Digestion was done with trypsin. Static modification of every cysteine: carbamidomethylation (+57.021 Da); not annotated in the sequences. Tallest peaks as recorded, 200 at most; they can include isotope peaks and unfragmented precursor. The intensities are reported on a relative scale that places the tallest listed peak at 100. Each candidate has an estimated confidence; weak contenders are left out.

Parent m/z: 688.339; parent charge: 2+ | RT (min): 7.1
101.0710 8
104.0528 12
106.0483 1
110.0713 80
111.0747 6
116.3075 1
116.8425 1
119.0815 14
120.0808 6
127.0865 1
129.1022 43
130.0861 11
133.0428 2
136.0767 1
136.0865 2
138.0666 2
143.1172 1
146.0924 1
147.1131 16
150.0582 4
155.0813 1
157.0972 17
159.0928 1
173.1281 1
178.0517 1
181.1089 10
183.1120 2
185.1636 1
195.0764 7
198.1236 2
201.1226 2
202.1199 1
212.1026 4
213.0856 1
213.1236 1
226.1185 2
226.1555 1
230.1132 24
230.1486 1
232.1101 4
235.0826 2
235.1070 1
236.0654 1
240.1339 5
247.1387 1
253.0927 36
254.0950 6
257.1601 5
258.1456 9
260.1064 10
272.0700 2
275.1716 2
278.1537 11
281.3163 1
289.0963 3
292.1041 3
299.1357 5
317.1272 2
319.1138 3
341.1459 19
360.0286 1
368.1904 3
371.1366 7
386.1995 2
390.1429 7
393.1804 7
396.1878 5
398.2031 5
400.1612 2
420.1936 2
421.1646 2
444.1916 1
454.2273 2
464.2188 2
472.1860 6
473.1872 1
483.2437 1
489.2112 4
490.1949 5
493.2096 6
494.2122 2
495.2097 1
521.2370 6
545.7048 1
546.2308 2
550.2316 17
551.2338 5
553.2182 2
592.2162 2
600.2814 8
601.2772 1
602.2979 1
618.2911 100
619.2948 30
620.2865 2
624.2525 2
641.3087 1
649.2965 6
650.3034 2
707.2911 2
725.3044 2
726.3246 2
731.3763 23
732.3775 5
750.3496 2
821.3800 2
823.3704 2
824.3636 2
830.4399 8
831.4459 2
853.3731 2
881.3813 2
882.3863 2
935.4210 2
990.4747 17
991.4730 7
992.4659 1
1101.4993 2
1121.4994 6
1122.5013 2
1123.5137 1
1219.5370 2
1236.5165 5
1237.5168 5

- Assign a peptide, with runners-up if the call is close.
  GVTQCVIPGADMK
Match confidence: near certain

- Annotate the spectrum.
  immonium Q = 101.0710, immonium M = 104.0528, PG-CO internal = 127.0865, a2 = 129.1022, y1-NH3 = 130.0861, immonium C(cam) = 133.0428, y1 = 147.1131, PG internal = 155.0813, b2 = 157.0972, VT-CO internal = 173.1281, VT-H2O internal = 183.1120, VT internal = 201.1226, TQ-CO internal = 202.1199, TQ-H2O internal = 212.1026, PGA internal = 226.1185, TQ internal = 230.1132, a3 = 230.1486, CV-CO internal = 232.1101, b3-H2O = 240.1339, b3 = 258.1456, CV internal = 260.1064, y2 = 278.1537, QC internal = 289.0963, PGAD internal = 341.1459, b4-H2O = 368.1904, b4 = 386.1995, TQC internal = 390.1429, y3 = 393.1804, y4 = 464.2188, PGADM internal = 472.1860, PGADM internal isotope = 473.1872, VTQC internal = 489.2112, y5 = 521.2370, b5 = 546.2308, y6-H2O = 600.2814, y6 = 618.2911, y6 isotope = 619.2948, y7 = 731.3763, y7 isotope = 732.3775, y8 = 830.4399, y8 isotope = 831.4459, y9 = 990.4747, y9 isotope = 991.4730, y10-NH3 = 1101.4993

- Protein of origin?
  Deoxyribonuclease YcfH (ycfH, A0AAD1DDE2, Helicobacter pylori), residues 29 to 41; it is shared, with other genes numbering 33.

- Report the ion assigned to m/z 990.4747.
  m/z 990.4747, ion y9, the last 9 residues (CVIPGADMK), charge 1+.